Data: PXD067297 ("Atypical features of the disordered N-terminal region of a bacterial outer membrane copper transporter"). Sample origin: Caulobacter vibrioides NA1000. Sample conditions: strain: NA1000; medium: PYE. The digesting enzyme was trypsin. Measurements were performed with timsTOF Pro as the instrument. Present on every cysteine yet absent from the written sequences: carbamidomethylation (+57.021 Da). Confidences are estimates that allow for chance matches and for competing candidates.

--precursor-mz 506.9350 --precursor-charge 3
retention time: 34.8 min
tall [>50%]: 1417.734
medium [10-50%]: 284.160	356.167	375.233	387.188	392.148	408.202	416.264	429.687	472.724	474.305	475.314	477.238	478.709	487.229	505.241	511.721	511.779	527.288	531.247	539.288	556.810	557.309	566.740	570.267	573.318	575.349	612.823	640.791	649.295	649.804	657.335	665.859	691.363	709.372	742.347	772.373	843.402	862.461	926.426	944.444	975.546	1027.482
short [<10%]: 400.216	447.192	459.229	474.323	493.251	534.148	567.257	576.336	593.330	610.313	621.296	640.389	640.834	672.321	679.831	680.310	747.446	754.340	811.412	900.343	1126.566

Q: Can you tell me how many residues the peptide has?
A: The peptide is 14 residues long.

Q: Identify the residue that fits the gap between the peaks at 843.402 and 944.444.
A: That is a gap of 101.042, so it matches threonine (T) (residue mass 101.048).

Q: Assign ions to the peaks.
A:
ion	m/z
y3 +LSR	375.23
y4 +V	474.31
y5 +T	575.35
y7 +AT	747.45
y8 +D	862.46
y9 +L	975.55
y10++ +H	556.81
y12++ +FA	665.86
y13 +S	1417.73
y13++	709.37
b6	657.34
b7 +D	772.37
b8 +A	843.40
b9 +T	944.44
b9++	472.72
b7-H2O	754.34
b9-H2O	926.43
b10-H2O	1027.48
b11-H2O	1126.57

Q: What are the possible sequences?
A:
1) TSFAHLDATTVLSR	secure